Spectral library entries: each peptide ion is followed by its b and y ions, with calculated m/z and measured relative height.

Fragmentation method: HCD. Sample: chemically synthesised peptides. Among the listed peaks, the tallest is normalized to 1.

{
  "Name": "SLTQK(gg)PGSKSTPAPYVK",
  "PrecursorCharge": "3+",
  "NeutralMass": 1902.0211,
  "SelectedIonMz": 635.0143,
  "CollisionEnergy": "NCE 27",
  "peakList": [[147.113, 0.05, "y1"], [201.123, 0.27, "b2"], [246.181, 0.03, "y2"], [302.171, 0.05, "b3"], [337.697, 0.04, "y6^2"], [430.230, 0.02, "b4"], [457.241, 0.01, "b8^2"], [495.785, 0.02, "y9^2"], [506.297, 0.08, "y4"], [539.301, 0.01, "y10^2"], [567.811, 0.02, "y11^2"], [615.328, 0.04, "b11^2"], [616.338, 0.47, "y12^2"], [672.367, 0.08, "b5"], [674.387, 0.25, "y6"], [699.373, 0.01, "b13^2"], [737.407, 0.35, "y13^2"], [775.435, 0.04, "y7"], [801.436, 0.20, "y14^2"], [829.431, 0.02, "b15^2"], [851.960, 1.00, "y15^2"], [862.467, 0.11, "y8"], [1134.615, 0.01, "y11"], [1231.668, 0.14, "y12"]]
}

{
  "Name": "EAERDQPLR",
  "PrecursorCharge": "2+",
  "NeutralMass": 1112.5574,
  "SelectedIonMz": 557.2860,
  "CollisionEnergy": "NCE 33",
  "peakList": [[175.119, 1.00, "y1"], [201.087, 0.11, "b2"], [385.256, 0.51, "y3"], [392.725, 0.36, "y6^2"], [486.231, 0.09, "b4"], [492.765, 0.59, "y8^2"], [513.314, 0.82, "y4"], [601.258, 0.92, "b5"], [628.341, 0.29, "y5"], [729.316, 0.51, "b6"], [939.453, 0.36, "b8"]]
}

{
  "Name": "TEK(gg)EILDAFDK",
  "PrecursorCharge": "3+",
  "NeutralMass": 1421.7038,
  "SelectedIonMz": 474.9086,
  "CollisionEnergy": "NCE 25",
  "peakList": [[147.113, 0.04, "y1"], [231.098, 0.14, "b2"], [262.140, 0.09, "y2"], [298.140, 0.03, "y5^2"], [301.643, 0.03, "b4^2"], [354.682, 0.10, "y6^2"], [358.185, 0.05, "b5^2"], [409.208, 0.14, "y3"], [411.224, 0.01, "y7^2"], [414.727, 0.03, "b6^2"], [472.240, 0.03, "b7^2"], [473.235, 0.04, "b3"], [480.245, 0.26, "y4"], [595.272, 1.00, "y5"], [596.814, 0.18, "y9^2"], [602.278, 0.17, "b4"], [661.335, 0.02, "y10^2"], [708.356, 0.48, "y6"], [715.362, 0.37, "b5"], [821.440, 0.05, "y7"], [828.446, 0.03, "b6"], [943.473, 0.01, "b7"], [950.483, 0.02, "y8"]]
}

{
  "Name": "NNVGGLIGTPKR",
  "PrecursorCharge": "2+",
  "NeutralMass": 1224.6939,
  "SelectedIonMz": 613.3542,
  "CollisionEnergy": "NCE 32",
  "peakList": [[175.119, 0.08, "y1"], [229.093, 0.74, "b2"], [328.162, 0.26, "b3"], [385.183, 0.02, "b4"], [400.267, 0.14, "y3"], [421.266, 0.01, "y8^2"], [442.204, 0.02, "b5"], [449.777, 0.03, "y9^2"], [499.311, 0.07, "y10^2"], [501.314, 0.04, "y4"], [555.289, 0.04, "b6"], [556.333, 0.02, "y11^2"], [558.336, 0.38, "y5"], [668.373, 0.01, "b7"], [671.420, 0.28, "y6"], [784.504, 0.07, "y7"], [841.525, 0.17, "y8"], [898.547, 1.00, "y9"], [997.615, 0.22, "y10"]]
}

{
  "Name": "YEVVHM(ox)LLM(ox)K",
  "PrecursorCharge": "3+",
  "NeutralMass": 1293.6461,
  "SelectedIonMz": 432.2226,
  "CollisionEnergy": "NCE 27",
  "peakList": [[147.113, 0.20, "y1"], [293.113, 0.60, "b2"], [294.148, 0.22, "y2"], [314.658, 0.07, "b5^2"], [334.180, 0.01, "y5^2"], [388.176, 0.03, "b6^2"], [392.182, 0.06, "b3"], [402.709, 1.00, "y6^2"], [407.232, 0.14, "y3"], [444.718, 0.01, "b7^2"], [452.243, 0.57, "y7^2"], [491.250, 0.03, "b4"], [501.777, 0.90, "y8^2"], [520.316, 0.16, "y4"], [566.299, 0.81, "y9^2"], [628.309, 0.03, "b5"], [667.352, 0.28, "y5"], [804.411, 0.33, "y6"], [888.428, 0.02, "b7"], [903.479, 0.09, "y7"]]
}

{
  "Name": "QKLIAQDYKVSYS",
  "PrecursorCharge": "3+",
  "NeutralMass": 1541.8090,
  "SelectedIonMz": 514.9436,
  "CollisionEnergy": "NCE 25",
  "peakList": [[106.050, 1.00, "y1"], [257.161, 0.04, "b2"], [269.113, 0.27, "y2"], [277.687, 0.06, "b5^2"], [341.716, 0.09, "b6^2"], [356.145, 0.03, "y3"], [370.245, 0.10, "b3"], [373.690, 0.05, "y6^2"], [399.229, 0.09, "b7^2"], [431.203, 0.02, "y7^2"], [455.214, 0.03, "y4"], [480.761, 0.01, "b8^2"], [483.329, 0.13, "b4"], [495.232, 0.09, "y8^2"], [530.751, 0.02, "y9^2"], [544.809, 0.03, "b9^2"], [554.366, 0.14, "b5"], [583.309, 0.18, "y5"], [637.859, 0.28, "b11^2"], [643.835, 0.03, "y11^2"], [682.425, 0.04, "b6"], [707.882, 0.04, "y12^2"], [719.390, 0.23, "b12^2"], [746.372, 0.19, "y6"], [797.452, 0.04, "b7"], [861.399, 0.32, "y7"], [960.515, 0.04, "b8"], [989.457, 0.04, "y8"], [1060.495, 0.02, "y9"]]
}

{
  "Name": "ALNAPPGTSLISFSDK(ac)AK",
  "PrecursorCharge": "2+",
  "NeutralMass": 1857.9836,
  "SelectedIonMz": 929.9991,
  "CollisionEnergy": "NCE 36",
  "peakList": [[147.113, 0.13, "y1"], [185.128, 0.34, "b2"], [218.150, 0.12, "y2"], [299.171, 0.70, "b3"], [370.208, 0.12, "b4"], [388.255, 0.27, "y3"], [467.261, 0.03, "b5"], [503.282, 0.10, "y4"], [590.314, 0.18, "y5"], [696.872, 0.12, "y13^2"], [737.383, 0.18, "y6"], [745.398, 1.00, "y14^2"], [824.415, 0.48, "y7"], [937.499, 0.24, "y8"], [1050.583, 0.10, "y9"], [1137.615, 0.16, "y10"], [1238.663, 0.03, "y11"], [1295.684, 0.16, "y12"], [1392.737, 0.35, "y13"], [1471.743, 0.07, "b15"], [1489.790, 0.37, "y14"]]
}

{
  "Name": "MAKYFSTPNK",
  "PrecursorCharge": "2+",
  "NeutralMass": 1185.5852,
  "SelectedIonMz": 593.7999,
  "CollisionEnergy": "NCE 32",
  "peakList": [[147.113, 0.28, "y1"], [203.085, 0.15, "b2"], [261.156, 0.13, "y2"], [331.180, 0.13, "b3"], [358.208, 0.83, "y3"], [459.256, 0.17, "y4"], [492.761, 0.45, "y8^2"], [494.243, 0.36, "b4"], [528.280, 0.23, "y9^2"], [546.288, 0.25, "y5"], [641.312, 0.08, "b5"], [693.357, 0.64, "y6"], [728.344, 0.04, "b6"], [829.391, 0.12, "b7"], [856.420, 1.00, "y7"], [984.515, 0.26, "y8"], [1040.487, 0.03, "b9"], [1055.552, 0.15, "y9"]]
}

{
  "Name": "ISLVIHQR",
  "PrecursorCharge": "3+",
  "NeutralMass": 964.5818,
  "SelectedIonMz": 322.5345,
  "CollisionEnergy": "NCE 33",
  "peakList": [[175.119, 0.43, "y1"], [201.123, 0.66, "b2"], [220.622, 0.30, "y3^2"], [277.164, 0.11, "y4^2"], [303.178, 0.34, "y2"], [326.698, 0.06, "y5^2"], [332.213, 0.02, "b6^2"], [440.236, 0.95, "y3"], [553.320, 1.00, "y4"], [652.389, 0.84, "y5"], [765.473, 0.01, "y6"]]
}